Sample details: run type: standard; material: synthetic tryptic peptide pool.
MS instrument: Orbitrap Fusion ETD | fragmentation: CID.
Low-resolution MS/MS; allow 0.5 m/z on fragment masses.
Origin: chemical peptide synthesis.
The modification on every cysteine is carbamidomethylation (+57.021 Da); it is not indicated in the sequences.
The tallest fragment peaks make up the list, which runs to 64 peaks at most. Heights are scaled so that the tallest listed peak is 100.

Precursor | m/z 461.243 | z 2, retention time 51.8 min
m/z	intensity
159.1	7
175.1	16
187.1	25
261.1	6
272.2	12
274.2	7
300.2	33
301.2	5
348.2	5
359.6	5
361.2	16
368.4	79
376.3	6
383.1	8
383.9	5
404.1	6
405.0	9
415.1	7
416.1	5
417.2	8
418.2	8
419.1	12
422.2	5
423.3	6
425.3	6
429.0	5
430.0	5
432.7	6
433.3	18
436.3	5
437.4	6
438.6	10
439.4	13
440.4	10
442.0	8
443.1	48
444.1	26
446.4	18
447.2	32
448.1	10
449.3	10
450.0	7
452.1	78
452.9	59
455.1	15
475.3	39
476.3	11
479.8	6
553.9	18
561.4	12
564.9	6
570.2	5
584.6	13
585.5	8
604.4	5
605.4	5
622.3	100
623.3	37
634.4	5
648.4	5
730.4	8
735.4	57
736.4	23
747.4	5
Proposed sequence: GEIFNSVR (0.99)
Modifications: none
Molecular formula: C40H64N12O13
Intensity explained: 59%
Backbone bonds with an ion: 6 of 7
Neutral mass: 920.471 Da
Peptide ends: one end was not made by the enzyme
Stretches of unproven order: G1-E2
Matched peaks: {"159.1": "a(2)", "175.1": "y(1)", "187.1": "b(2)", "272.2": "a(3)", "274.2": "y(2)", "300.2": "b(3)", "361.2": "y(3)", "368.4": "y(6)^2", "447.2": "b(4)", "448.1": "b(4) M+1", "452.1": "precursor-H2O^2", "475.3": "y(4)", "476.3": "y(4) M+1", "561.4": "b(5)", "604.4": "y(5)-H2O", "605.4": "y(5)-NH3", "622.3": "y(5)", "623.3": "y(5) M+1", "648.4": "b(6)", "730.4": "b(7)-NH3", "735.4": "y(6)", "736.4": "y(6) M+1", "747.4": "b(7)"}